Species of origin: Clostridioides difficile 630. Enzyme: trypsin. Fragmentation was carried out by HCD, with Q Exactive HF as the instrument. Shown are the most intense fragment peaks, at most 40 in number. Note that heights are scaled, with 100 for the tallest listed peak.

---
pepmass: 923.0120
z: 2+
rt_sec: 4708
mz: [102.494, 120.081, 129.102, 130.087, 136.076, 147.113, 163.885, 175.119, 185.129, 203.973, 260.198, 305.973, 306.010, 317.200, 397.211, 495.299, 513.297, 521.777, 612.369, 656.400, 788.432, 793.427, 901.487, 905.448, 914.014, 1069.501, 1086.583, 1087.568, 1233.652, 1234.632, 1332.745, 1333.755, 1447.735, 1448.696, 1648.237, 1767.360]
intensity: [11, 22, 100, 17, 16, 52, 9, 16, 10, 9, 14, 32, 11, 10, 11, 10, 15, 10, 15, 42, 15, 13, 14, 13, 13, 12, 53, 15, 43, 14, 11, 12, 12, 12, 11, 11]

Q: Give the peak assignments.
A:
- 147.11: y1 +K
- 260.20: y2 +L
- 656.40: y6
- 901.49: y9 +SGT
- 1086.58: y11 +GQ
- 1233.65: y12 +F
- 1447.74: y14 +DV
- 788.43: y15(2+) +K
- 513.30: b5
- 612.37: b6 +V
- 793.43: b16(2+)
- 129.10: y1-H2O
- 130.09: y1-NH3
- 495.30: b5-H2O
- 914.01: precursor-H2O(2+)
- 397.21: int(PADL)
- 120.08: immonium F

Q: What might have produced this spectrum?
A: IGVKDVFGQSGTPADLLK (high)